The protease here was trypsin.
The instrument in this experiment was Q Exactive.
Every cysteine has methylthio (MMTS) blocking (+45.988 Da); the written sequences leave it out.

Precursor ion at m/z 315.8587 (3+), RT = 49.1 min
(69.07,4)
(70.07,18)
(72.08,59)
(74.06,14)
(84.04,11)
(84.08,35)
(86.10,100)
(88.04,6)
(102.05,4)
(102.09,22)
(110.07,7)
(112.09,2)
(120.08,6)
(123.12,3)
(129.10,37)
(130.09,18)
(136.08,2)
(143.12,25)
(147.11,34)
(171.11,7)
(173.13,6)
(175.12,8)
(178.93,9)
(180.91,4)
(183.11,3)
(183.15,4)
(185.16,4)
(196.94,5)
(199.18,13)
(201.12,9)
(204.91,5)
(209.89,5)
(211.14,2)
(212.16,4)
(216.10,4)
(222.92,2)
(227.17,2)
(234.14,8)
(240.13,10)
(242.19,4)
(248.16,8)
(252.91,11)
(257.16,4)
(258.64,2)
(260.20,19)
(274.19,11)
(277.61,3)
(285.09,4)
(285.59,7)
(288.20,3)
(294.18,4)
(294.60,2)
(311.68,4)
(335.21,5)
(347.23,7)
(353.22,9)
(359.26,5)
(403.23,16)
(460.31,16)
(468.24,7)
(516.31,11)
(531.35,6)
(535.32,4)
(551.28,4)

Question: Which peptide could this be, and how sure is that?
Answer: KIDELISK
P(correct): 0.85
Alternative assignments: EKIDTVLK, probability 0.10
More than one peptide fits the precursor and some of the fragments.

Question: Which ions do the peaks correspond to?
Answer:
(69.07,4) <?>
(70.07,18) <?>
(72.08,59) <?>
(74.06,14) <y1 2+>
(84.04,11) <imm E-H2O>
(84.08,35) <imm K-NH3>
(86.10,100) <imm L/I>
(88.04,6) <imm D>
(102.05,4) <imm E>
(102.09,22) <?>
(110.07,7) <?>
(112.09,2) <?>
(120.08,6) <?>
(123.12,3) <?>
(129.10,37) <y1-H2O>
(130.09,18) <y1-NH3>
(136.08,2) <?>
(143.12,25) <?>
(147.11,34) <y1>
(171.11,7) <?>
(173.13,6) <?>
(175.12,8) <?>
(178.93,9) <?>
(180.91,4) <?>
(183.11,3) <?>
(183.15,4) <?>
(185.16,4) <?>
(196.94,5) <?>
(199.18,13) <?>
(201.12,9) <?>
(204.91,5) <?>
(209.89,5) <?>
(211.14,2) <?>
(212.16,4) <?>
(216.10,4) <?>
(222.92,2) <?>
(227.17,2) <?>
(234.14,8) <y2>
(240.13,10) <?>
(242.19,4) <b2>
(248.16,8) <?>
(252.91,11) <?>
(257.16,4) <?>
(258.64,2) <?>
(260.20,19) <?>
(274.19,11) <?>
(277.61,3) <?>
(285.09,4) <?>
(285.59,7) <?>
(288.20,3) <?>
(294.18,4) <?>
(294.60,2) <?>
(311.68,4) <?>
(335.21,5) <?>
(347.23,7) <y3>
(353.22,9) <?>
(359.26,5) <?>
(403.23,16) <?>
(460.31,16) <y4>
(468.24,7) <b4-H2O>
(516.31,11) <?>
(531.35,6) <?>
(535.32,4) <?>
(551.28,4) <?>

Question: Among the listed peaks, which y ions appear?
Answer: y1, y2, y3 and y4.

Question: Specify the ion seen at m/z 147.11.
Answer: The ion at m/z 147.11 is y1, corresponding to the last residue (K), charge 1+.

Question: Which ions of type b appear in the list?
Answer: b2.

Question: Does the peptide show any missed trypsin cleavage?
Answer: Total missed: 1 (after K1).